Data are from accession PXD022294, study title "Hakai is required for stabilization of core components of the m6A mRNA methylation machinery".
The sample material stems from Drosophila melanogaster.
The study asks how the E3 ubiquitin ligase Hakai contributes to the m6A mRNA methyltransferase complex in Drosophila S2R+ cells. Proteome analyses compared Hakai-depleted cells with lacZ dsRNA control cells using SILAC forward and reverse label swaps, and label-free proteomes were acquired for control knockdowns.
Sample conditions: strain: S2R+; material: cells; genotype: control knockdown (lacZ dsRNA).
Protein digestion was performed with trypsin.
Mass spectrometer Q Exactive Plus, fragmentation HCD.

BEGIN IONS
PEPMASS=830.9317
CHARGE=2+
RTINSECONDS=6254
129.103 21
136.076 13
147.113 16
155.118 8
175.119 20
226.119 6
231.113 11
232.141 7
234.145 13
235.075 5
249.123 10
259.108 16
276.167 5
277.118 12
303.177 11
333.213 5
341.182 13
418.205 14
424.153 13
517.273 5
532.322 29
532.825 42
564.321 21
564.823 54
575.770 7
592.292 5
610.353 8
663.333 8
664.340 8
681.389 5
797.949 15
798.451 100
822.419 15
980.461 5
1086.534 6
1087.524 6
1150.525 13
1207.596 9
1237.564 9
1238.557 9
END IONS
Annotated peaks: 129.10 y1-H2O, 147.11 y1, 822.42 p-NH3++, 234.15 y2, 341.18 b3, 1207.60 y13, 610.35 b6, 155.12 b1, 663.33 y7, 333.21 y3, 681.39 b7, 980.46 y10, 592.29 y6
Matches: {"[Delta:H(2)C(2)]-KADIGVAM[Oxidation]GIAGSDVSK": 0.80}